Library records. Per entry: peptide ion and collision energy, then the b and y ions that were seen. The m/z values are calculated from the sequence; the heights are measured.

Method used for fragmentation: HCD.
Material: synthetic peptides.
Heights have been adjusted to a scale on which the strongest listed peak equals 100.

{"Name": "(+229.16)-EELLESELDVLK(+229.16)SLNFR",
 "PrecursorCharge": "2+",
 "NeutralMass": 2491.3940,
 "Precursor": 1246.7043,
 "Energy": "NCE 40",
 "mz_values": [175.119, 322.187, 359.213, 488.255, 549.314, 601.339, 603.382, 636.346, 714.424, 825.475, 843.466, 930.498, 993.604, 1059.541, 1106.688, 1205.757, 1287.652, 1320.784, 1386.720, 1433.868, 1649.942, 1778.985],
 "intensity_values": [16, 4, 42, 100, 9, 61, 8, 17, 37, 6, 32, 15, 7, 11, 7, 60, 25, 7, 8, 11, 8, 6],
 "ion": ["y1", "y2", "b1", "b2", "y4", "b3", "y8^2", "y5", "b4", "y12^2", "b5", "b6", "y6", "b7", "y7", "y8", "b9", "y9", "b10", "y10", "y12", "y13"]}

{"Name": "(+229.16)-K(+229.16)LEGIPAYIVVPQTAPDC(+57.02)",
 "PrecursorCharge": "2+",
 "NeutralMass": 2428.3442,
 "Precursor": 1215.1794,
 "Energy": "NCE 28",
 "mz_values": [179.048, 294.075, 391.128, 462.165, 563.213, 587.428, 700.512, 722.452, 771.987, 788.324, 821.521, 829.555, 886.576, 887.393, 934.076, 984.600, 986.461, 999.660, 1020.119, 1167.750, 1330.813, 1443.898, 1542.966, 1642.034],
 "intensity_values": [2, 2, 46, 11, 6, 2, 1, 15, 38, 100, 40, 3, 2, 9, 1, 1, 1, 20, 2, 2, 3, 4, 7, 25],
 "ion": ["y1", "y2", "y3", "y4", "y5", "b1", "b2", "b9^2", "b10^2", "y7", "b11^2", "b3", "b4", "y8", "b13^2", "b14^2", "y9", "b5", "b15^2", "b7", "b8", "b9", "b10", "b11"]}

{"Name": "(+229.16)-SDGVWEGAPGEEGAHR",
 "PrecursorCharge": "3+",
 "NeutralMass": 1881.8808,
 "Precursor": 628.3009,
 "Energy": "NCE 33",
 "mz_values": [175.119, 378.175, 383.215, 426.702, 432.229, 440.236, 462.220, 489.251, 490.731, 569.279, 588.319, 698.322, 755.343, 774.398, 852.396, 903.441, 923.433, 960.462, 980.454, 1031.500, 1109.497],
 "intensity_values": [11, 3, 2, 87, 5, 14, 3, 9, 1, 14, 85, 8, 26, 43, 100, 10, 5, 29, 17, 25, 4],
 "ion": ["y1", "y7^2", "y3", "y8^2", "b2", "y4", "y9^2", "b3", "y10^2", "y5", "b4", "y6", "y7", "b5", "y8", "b6", "y9", "b7", "y10", "b8", "y11"]}

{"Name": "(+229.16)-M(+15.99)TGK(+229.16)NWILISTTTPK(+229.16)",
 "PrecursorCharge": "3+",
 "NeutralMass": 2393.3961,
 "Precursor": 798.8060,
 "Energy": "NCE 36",
 "mz_values": [287.692, 376.276, 377.206, 473.328, 503.791, 574.376, 596.831, 653.373, 675.424, 709.915, 766.457, 776.472, 809.973, 860.497, 863.504, 959.082, 976.588, 1006.576, 1009.606, 1089.672, 1202.756, 1388.835],
 "intensity_values": [1, 12, 3, 100, 6, 18, 22, 42, 20, 36, 17, 23, 7, 3, 60, 13, 31, 2, 5, 25, 5, 2],
 "ion": ["y3^2", "y1", "b1", "y2", "b5^2", "y3", "b6^2", "b7^2", "y4", "b8^2", "b9^2", "y5", "b10^2", "b11^2", "y6", "y13^2", "y7", "b5", "y14^2", "y8", "y9", "y10"]}

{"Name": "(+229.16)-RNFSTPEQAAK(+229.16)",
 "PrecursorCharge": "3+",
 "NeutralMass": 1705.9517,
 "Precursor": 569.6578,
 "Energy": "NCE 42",
 "mz_values": [193.639, 224.160, 250.661, 324.195, 367.711, 376.276, 386.271, 418.235, 436.756, 447.313, 466.761, 500.314, 518.350, 530.795, 531.282, 595.312, 630.830, 646.409, 666.349, 734.415, 775.451, 835.462, 872.504, 1061.558, 1189.616, 1260.653],
 "intensity_values": [3, 3, 10, 4, 17, 73, 11, 19, 6, 100, 6, 4, 87, 3, 39, 31, 9, 42, 3, 8, 32, 12, 20, 12, 2, 2],
 "ion": ["b1^2", "y2^2", "b2^2", "b3^2", "b4^2", "y1", "b1", "b5^2", "y6^2", "y2", "b6^2", "b2", "y3", "y8^2", "b7^2", "b8^2", "b9^2", "y4", "b10^2", "b4", "y5", "b5", "y6", "b7", "b8", "b9"]}

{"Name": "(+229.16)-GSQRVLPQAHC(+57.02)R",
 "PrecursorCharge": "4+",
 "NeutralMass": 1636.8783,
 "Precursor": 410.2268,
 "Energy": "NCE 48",
 "mz_values": [175.119, 236.608, 287.192, 329.695, 335.150, 336.156, 374.224, 379.230, 384.682, 435.772, 472.209, 502.282, 543.246, 548.327, 671.304, 768.357],
 "intensity_values": [26, 7, 7, 100, 28, 3, 8, 23, 1, 13, 12, 8, 9, 3, 3, 2],
 "ion": ["y1", "y3^2", "b1", "b4^2", "y2", "y5^2", "b2", "b5^2", "y6^2", "b6^2", "y3", "b3", "y4", "b8^2", "y5", "y6"]}

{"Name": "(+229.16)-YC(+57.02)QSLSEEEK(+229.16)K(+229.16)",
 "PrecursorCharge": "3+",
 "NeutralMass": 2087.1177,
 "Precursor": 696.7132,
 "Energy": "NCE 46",
 "mz_values": [367.270, 376.276, 393.234, 431.792, 496.313, 553.264, 604.350, 681.323, 733.534, 768.355, 862.576, 881.439, 968.471, 991.619, 1097.513, 1120.661, 1226.556, 1355.599, 1407.810],
 "intensity_values": [19, 96, 100, 6, 9, 75, 10, 65, 19, 82, 6, 25, 22, 10, 25, 6, 18, 9, 6],
 "ion": ["y2^2", "y1", "b1", "y3^2", "y4^2", "b2", "y6^2", "b3", "y2", "b4", "y3", "b5", "b6", "y4", "b7", "y5", "b8", "b9", "y8"]}

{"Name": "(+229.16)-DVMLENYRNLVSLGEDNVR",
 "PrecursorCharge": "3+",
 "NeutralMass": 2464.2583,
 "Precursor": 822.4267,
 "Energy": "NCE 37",
 "mz_values": [175.119, 274.187, 345.197, 388.230, 444.266, 503.257, 575.306, 625.824, 682.845, 686.371, 688.390, 739.387, 767.902, 788.921, 802.405, 817.433, 824.924, 832.437, 889.437, 917.490, 931.476, 945.987, 982.011, 988.506, 1011.507, 1039.525, 1061.042, 1094.539, 1096.546, 1101.590, 1146.081, 1215.633],
 "intensity_values": [69, 11, 48, 100, 27, 22, 39, 25, 12, 3, 33, 19, 6, 28, 14, 62, 33, 27, 58, 9, 23, 8, 12, 22, 11, 38, 22, 8, 19, 11, 9, 16],
 "ion": ["y1", "y2", "b1", "y3", "b2", "y4", "b3", "b8^2", "b9^2", "y12^2", "b4", "b10^2", "y13^2", "b11^2", "y7", "b5", "y14^2", "b12^2", "y8", "b14^2", "b6", "y16^2", "b15^2", "y9", "y17^2", "b16^2", "y18^2", "b7", "b17^2", "y10", "b18^2", "y11"]}

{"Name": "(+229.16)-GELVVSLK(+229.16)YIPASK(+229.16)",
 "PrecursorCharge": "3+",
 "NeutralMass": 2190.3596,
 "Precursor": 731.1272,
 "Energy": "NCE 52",
 "mz_values": [287.192, 376.276, 416.234, 463.308, 529.318, 534.345, 628.387, 631.398, 642.918, 727.455, 744.482, 814.487, 927.571],
 "intensity_values": [23, 19, 100, 18, 75, 9, 49, 27, 4, 19, 3, 13, 2],
 "ion": ["b1", "y1", "b2", "y2", "b3", "y3", "b4", "y4", "b8^2", "b5", "y5", "b6", "b7"]}

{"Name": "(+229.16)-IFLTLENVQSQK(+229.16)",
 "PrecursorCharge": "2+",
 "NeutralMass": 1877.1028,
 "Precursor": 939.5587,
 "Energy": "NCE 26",
 "mz_values": [343.254, 376.276, 490.323, 504.334, 591.366, 603.407, 704.454, 719.425, 768.435, 817.539, 818.493, 932.536, 946.581, 1060.624, 1061.579, 1159.692, 1174.663, 1275.711, 1287.751, 1374.783, 1388.795, 1502.842, 1535.863],
 "intensity_values": [100, 53, 53, 20, 46, 76, 48, 58, 9, 48, 30, 62, 54, 31, 75, 48, 40, 70, 28, 15, 41, 20, 75],
 "ion": ["b1", "y1", "b2", "y2", "y3", "b3", "b4", "y4", "y11^2", "b5", "y5", "y6", "b6", "b7", "y7", "b8", "y8", "y9", "b9", "b10", "y10", "b11", "y11"]}

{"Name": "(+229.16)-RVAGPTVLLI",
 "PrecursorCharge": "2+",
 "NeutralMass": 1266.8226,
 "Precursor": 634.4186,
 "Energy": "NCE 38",
 "mz_values": [132.102, 245.186, 355.729, 386.271, 406.253, 455.787, 512.329, 556.377, 568.871, 613.398, 783.497, 811.499, 882.566, 910.567, 1023.651, 1136.735],
 "intensity_values": [3, 15, 2, 2, 27, 83, 100, 1, 21, 2, 2, 10, 16, 21, 16, 2],
 "ion": ["y1", "y2", "b5^2", "b1", "b6^2", "b7^2", "b8^2", "b3", "b9^2", "b4", "y8", "b6", "y9", "b7", "b8", "b9"]}

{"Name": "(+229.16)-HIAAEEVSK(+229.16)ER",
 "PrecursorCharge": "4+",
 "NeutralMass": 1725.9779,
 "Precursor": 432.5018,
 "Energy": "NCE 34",
 "mz_values": [175.119, 184.118, 240.660, 276.179, 304.162, 311.697, 331.213, 367.229, 374.729, 376.219, 424.264, 440.740, 480.313, 488.785, 551.350, 553.306, 588.825, 622.387, 624.343, 680.885, 748.451, 751.430],
 "intensity_values": [10, 8, 15, 17, 1, 6, 2, 100, 12, 3, 18, 3, 16, 28, 7, 36, 88, 4, 50, 2, 1, 1],
 "ion": ["y1", "b1^2", "b2^2", "b3^2", "y2", "b4^2", "y3^2", "b1", "y4^2", "b5^2", "y5^2", "b6^2", "b2", "y6^2", "b3", "y7^2", "y8^2", "b4", "y9^2", "y10^2", "y4", "b5"]}